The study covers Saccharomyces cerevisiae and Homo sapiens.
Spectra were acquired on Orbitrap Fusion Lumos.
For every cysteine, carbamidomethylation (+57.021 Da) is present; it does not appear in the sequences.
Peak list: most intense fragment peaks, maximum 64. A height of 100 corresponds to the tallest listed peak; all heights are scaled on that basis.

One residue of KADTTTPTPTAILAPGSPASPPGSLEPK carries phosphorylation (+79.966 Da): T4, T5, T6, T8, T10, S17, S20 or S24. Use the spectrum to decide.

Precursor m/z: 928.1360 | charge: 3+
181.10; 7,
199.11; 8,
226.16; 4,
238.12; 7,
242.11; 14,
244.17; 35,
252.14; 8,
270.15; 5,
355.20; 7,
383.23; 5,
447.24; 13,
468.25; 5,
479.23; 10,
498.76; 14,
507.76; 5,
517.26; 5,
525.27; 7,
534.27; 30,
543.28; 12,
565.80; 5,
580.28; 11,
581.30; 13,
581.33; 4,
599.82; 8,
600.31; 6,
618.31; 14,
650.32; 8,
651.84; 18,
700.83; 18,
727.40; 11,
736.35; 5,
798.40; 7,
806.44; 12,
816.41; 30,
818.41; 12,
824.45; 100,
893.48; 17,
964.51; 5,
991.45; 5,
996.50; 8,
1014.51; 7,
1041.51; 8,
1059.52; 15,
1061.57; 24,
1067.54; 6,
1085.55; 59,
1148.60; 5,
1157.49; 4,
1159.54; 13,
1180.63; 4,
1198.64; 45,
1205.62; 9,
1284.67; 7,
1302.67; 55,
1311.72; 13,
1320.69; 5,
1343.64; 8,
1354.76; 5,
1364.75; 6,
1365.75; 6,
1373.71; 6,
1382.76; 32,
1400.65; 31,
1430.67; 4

Checked against y11++ at 580.28, y9 at 991.45 and y11 at 1159.54: S20 fits, no fit for S17. The ion evidence from y7 at 727.40 and y8 at 824.45 matches a modified S20 and not a modification on S24. Judged by b11 at 1085.55, b12 at 1198.64 and b14 at 1382.76, the fit is to S20 and not to T10. The modification is assigned to S20: KADTTTPTPTAILAPGSPAS[Phospho]PPGSLEPK.

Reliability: 99%
Fragment assignments:
181.10 internal-TP-H2O
199.11 internal-TP
226.16 y2-H2O
242.11 internal-PGS
244.17 y2
252.14 internal-PPG
270.15 internal-PTA
355.20 y3-H2O
383.23 internal-PTAI
447.24 y9-H3PO4++
468.25 internal-PTPTA
498.76 b10-H2O++
507.76 b10++
517.26 b5
534.27 b11-H2O++
543.28 b11++
580.28 y11++
581.30 internal-PPGSLE
581.33 internal-PTPTAI
599.82 b12++
600.31 b6-H2O
618.31 b6
651.84 y14-H3PO4++
700.83 y14++
727.40 y7
736.35 y15++
798.40 b8-H2O
806.44 y8-H2O
816.41 b8
824.45 y8
893.48 y9-H3PO4
964.51 y10-H3PO4
991.45 y9
996.50 b10-H2O
1014.51 b10
1061.57 y11-H3PO4
1067.54 b11-H2O
1085.55 b11
1148.60 y12-H3PO4
1159.54 y11
1180.63 b12-H2O
1198.64 b12
1302.67 y14-H3PO4
1311.72 b13
1354.76 a14
1364.75 b14-H2O
1365.75 b14-H2O M+1
1373.71 y15-H3PO4
1382.76 b14
1400.65 y14